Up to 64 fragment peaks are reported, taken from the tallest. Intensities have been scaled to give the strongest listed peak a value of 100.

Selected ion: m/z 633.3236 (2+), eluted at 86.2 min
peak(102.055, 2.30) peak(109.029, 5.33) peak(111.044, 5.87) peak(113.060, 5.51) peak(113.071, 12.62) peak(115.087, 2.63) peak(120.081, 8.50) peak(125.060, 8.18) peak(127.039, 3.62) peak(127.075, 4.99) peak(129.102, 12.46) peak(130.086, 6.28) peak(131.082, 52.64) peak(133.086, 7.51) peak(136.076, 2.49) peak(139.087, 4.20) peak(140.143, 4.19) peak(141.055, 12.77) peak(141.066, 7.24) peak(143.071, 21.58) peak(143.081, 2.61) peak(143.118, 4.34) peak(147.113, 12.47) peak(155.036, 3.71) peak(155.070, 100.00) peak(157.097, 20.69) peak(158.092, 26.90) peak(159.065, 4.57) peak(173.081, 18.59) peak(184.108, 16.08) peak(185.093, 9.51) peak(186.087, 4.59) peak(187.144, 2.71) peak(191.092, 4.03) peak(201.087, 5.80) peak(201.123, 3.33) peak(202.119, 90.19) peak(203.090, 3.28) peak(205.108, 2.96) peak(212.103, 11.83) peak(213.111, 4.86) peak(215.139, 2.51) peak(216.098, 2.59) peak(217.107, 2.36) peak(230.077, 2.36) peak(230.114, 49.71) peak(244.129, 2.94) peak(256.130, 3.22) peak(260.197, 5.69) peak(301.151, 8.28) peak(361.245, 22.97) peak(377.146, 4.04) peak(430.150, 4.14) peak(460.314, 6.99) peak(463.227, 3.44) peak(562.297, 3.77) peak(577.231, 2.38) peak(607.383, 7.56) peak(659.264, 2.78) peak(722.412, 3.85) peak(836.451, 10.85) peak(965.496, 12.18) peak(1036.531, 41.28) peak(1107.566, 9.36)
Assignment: [Carbamidomethyl]-TAAENDFVTLK (leaning, 80%)
Neutral mass: 1264.633 Da
Peak identities: 102.06 is immonium E, 115.09 is int(AA-CO), 120.08 is immonium F, 129.10 is y1-H2O, 130.09 is y1-NH3, 131.08 is a1, 143.08 is int(AA), 147.11 is y1, 187.14 is int(TL-CO), 201.09 is int(AE), 201.12 is int(VT), 202.12 is a2, 212.10 is b2-H2O, 215.14 is int(TL), 230.08 is int(ND), 230.11 is b2, 260.20 is y2, 301.15 is b3, 361.25 is y3, 377.15 is int(NDF), 460.31 is y4, 607.38 is y5, 659.26 is b6, 722.41 is y6, 836.45 is y7, 965.50 is y8, 1036.53 is y9, 1107.57 is y10

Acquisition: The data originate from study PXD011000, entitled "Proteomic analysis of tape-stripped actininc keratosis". The analysed material came from Homo sapiens. Conditions of this sample: material: skin stratum corneum (tape strip); clinical group: normal skin. Cleavage enzyme: trypsin. Instrument: Q Exactive; fragmentation: HCD.